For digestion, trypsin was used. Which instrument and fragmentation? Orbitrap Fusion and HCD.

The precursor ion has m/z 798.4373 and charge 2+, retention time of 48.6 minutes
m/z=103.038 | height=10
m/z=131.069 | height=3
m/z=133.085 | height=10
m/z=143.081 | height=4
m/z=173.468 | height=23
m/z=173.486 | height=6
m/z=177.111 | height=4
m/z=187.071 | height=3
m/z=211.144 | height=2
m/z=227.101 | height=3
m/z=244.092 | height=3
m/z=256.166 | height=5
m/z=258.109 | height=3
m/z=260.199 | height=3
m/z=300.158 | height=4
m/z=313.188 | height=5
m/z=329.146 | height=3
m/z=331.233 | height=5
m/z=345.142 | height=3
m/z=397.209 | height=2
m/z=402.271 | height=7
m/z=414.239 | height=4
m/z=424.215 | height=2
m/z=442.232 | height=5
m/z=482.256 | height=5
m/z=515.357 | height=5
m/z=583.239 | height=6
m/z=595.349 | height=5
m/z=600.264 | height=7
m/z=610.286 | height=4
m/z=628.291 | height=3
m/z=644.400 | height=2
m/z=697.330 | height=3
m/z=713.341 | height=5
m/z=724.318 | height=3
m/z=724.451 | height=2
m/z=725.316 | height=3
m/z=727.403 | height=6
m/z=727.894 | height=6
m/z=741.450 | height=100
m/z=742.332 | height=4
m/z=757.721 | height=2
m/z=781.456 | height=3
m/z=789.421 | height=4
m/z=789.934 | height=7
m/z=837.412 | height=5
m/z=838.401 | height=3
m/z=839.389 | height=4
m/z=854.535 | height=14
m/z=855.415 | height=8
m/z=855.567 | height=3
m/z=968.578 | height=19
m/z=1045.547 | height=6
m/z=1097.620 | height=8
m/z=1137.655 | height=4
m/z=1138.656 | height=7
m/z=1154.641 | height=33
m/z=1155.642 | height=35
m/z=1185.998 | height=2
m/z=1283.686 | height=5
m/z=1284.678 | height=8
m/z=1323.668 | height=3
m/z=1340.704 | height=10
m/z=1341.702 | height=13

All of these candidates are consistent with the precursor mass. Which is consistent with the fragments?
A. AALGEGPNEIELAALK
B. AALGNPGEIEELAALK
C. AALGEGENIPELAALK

(C)
Matches among the b and y ions: 15 for A, 11 for B and 20 for C.

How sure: 99%
Assignments:
741.450  y7
1155.642  y11 13C
1154.641  y11
968.578  y9
854.535  y8
1341.702  y13 13C
1340.704  y13
1097.620  y10
855.415  b9
789.934  precursor-NH3++
402.271  y4
727.403  y14++
442.232  b5
595.349  int(PELAAL)
256.166  b3
515.357  y5
331.233  y3
837.412  b9-H2O
313.188  b4
1283.686  y12
742.332  b8
789.421  precursor-H2O++
610.286  b7-H2O
300.158  int(LGE)
143.081  b2
838.401  b9-NH3
628.291  b7
187.071  int(GE)
244.092  int(EN)
260.199  y2
725.316  b8-NH3
1323.668  y13-NH3
724.318  b8-H2O
227.101  int(PE)
644.400  y6
211.144  int(IP)
424.215  b5-H2O